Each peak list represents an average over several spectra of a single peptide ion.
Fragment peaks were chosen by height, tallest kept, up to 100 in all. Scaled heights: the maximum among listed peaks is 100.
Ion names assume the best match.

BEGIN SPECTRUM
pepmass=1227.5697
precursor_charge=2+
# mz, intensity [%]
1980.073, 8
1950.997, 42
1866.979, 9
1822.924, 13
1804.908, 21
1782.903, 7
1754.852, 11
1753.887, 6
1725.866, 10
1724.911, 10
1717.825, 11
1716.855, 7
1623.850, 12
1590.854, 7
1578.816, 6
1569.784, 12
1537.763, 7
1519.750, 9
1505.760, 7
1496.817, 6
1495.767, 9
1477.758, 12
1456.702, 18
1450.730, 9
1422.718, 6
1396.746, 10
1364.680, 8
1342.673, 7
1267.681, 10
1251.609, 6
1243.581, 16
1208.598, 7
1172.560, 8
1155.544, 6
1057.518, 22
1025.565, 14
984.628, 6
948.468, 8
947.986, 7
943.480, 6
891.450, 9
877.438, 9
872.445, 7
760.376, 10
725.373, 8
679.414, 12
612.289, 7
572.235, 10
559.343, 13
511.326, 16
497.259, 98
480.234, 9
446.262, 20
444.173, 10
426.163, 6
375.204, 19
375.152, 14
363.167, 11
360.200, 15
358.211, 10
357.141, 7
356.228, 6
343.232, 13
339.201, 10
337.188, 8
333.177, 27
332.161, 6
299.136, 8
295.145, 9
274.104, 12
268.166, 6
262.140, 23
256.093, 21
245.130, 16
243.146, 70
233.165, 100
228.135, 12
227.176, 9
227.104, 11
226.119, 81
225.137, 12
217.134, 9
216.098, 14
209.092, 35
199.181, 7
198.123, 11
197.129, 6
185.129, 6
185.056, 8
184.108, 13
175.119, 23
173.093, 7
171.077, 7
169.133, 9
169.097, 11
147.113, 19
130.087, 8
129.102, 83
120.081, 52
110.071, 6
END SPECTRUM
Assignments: 175.119 [y1 +R], 360.200 [y3 +GQ], 497.259 [y4 +H], 612.289 [y5 +D], 725.373 [y6 +L], 872.445 [y7 +F], 943.480 [y8 +A], 1057.518 [y9 +N], 1172.560 [y10 +D], 1243.581 [y11 +A], 1342.673 [y12 +V], 1717.825 [y15 +FIN(+0.98)], 274.104 [b3 +DSA], 375.152 [b4 +T], 480.234 [y4-NH3], 1155.544 [y10-NH3], 185.056 [b2-H2O], 256.093 [b3-H2O], 357.141 [b4-H2O], 444.173 [b5-H2O], 572.235 [b6-H2O], 363.167 [internal SQF], 110.071 [H immonium], 120.081 [F immonium]
Assignment: DSATSQFFIN(+0.98)VADNAFLDHGQR
How sure: 0.85
Alternative assignments: DSATSQ(+0.98)FFINVADNAFLDHGQR, probability 0.10
Same sequence; the site is what is uncertain.
Modified residues: deamidation on N10 | Calculated monoisotopic mass: 2453.1248 Da | Matched intensity: 26% | Protein match: Peptidyl-prolyl cis-trans isomerase A (ppiA, P0AFL3)

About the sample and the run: Taxon: Escherichia coli. Fragmentation by HCD.